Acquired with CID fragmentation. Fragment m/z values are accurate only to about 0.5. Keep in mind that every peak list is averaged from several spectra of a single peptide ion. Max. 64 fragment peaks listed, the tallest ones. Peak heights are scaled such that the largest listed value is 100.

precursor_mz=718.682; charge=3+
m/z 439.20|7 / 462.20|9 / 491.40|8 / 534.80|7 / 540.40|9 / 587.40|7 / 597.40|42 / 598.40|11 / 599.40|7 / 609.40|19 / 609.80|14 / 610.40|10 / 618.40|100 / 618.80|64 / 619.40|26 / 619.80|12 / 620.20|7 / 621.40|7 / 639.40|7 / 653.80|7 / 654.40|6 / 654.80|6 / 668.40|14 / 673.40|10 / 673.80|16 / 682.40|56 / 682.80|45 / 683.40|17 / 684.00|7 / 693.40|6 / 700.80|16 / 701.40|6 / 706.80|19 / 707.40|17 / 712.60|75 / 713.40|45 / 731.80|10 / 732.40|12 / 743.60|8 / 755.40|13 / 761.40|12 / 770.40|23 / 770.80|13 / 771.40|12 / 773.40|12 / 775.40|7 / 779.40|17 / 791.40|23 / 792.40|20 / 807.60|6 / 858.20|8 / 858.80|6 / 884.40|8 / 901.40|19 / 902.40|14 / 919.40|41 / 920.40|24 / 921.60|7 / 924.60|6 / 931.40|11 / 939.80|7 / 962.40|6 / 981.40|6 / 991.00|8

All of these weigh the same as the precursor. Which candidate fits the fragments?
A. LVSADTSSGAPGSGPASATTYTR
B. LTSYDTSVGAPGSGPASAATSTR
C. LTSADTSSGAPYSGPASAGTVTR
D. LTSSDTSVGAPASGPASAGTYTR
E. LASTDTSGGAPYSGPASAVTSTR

Answer: D
Match counts for b and y ions: 6 for A, 3 for B, 0 for C, 13 for D and 3 for E.

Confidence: firm, 99%
Assignments: {"y13++": 618.40, "y15++": 682.40, "y5": 597.40, "b10": 919.40, "b10 isotope": 920.40, "b18-H2O++": 770.40, "b8": 791.40, "b18++": 779.40, "y6": 668.40, "y7": 755.40, "b8-H2O": 773.40, "y5 isotope": 598.40, "y16++": 731.80, "y4": 540.40, "y17++": 775.40, "y3": 439.20, "y14++": 653.80}